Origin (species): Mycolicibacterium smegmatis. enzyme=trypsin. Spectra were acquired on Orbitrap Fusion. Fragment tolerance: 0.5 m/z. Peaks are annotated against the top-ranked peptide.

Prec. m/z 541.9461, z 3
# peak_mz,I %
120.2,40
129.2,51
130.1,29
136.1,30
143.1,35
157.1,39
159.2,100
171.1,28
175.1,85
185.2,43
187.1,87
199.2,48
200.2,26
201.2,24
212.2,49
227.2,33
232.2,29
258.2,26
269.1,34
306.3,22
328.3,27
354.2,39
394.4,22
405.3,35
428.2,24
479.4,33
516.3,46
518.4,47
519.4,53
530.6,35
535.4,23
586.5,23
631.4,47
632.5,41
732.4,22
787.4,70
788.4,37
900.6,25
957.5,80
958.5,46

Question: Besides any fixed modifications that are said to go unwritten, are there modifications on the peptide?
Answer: None to report.

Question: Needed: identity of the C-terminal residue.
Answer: R, arginine.

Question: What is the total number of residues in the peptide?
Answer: The peptide is 16 residues long.

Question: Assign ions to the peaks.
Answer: y1+ +R = 175.1 | y2+ +G = 232.2 | y3++ +H = 185.2 | y4+ +F = 516.3 | y5+ +D = 631.4 | y7+ +GV = 787.4 | y7++ = 394.4 | y8+ +I = 900.6 | y9+ +G = 957.5 | y9++ = 479.4 | y12+++ +PNI = 428.2 | b2+ +DA = 187.1 | y1-H2O+ = 157.1 | a2+ = 159.2 | a3+ = 258.2 | F immonium = 120.2 | y7+ isotope = 788.4 | y9+ isotope = 958.5

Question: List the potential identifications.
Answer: DAVGPNIGIGVDFHGR 0.99